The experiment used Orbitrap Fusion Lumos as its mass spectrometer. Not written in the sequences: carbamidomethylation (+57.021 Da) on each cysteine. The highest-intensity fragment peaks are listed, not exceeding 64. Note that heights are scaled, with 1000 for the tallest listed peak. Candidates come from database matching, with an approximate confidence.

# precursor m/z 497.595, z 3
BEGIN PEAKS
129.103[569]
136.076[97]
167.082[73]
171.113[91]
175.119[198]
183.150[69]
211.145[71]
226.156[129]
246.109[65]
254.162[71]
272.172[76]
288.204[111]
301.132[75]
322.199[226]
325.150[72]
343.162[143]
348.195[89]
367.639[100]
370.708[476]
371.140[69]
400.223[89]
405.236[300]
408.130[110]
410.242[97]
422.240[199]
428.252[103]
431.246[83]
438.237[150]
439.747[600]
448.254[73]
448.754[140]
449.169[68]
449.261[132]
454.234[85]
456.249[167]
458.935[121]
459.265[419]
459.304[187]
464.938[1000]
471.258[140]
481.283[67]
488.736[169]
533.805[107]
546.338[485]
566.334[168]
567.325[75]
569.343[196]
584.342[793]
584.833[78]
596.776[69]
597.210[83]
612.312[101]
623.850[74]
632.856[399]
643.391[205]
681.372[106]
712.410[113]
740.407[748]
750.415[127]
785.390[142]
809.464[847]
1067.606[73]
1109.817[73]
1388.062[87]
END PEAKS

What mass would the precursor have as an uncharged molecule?
The neutral mass is 1489.763 Da, from (m/z − 1.00728) × 3.

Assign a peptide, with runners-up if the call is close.
KPTGSLPS(+79.97)PSGVRK (very high, 99%)

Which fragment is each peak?
precursor-H3PO4(3+) 464.938; y8-H3PO4 809.464; b6 584.342; y1-H2O 129.103; y5 546.338; y13-H3PO4(2+) 632.856; y8-H3PO4(2+) 405.236; y6(2+) 322.199; y6 643.391; y4 459.304; b6-H2O 566.334; PTGSL internal 456.249; PTGS internal 343.162; b5 471.258; b2 226.156; b8-H3PO4 750.415; y7-H3PO4 712.410; y11-H3PO4(2+) 533.805; b13-H3PO4(2+) 623.850; LP internal 211.145; LP-CO internal 183.150; TGS internal 246.109

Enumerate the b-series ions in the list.
b2, b5 and b6.

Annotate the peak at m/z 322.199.
For m/z 322.199, the assignment is y6(2+): the last 6 residues (PSGVRK), charge 2+.

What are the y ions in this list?
y4, y5 and y6.

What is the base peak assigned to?
The peak at m/z 464.938 belongs to precursor-H3PO4(3+), i.e. the whole peptide after loss of phosphoric acid.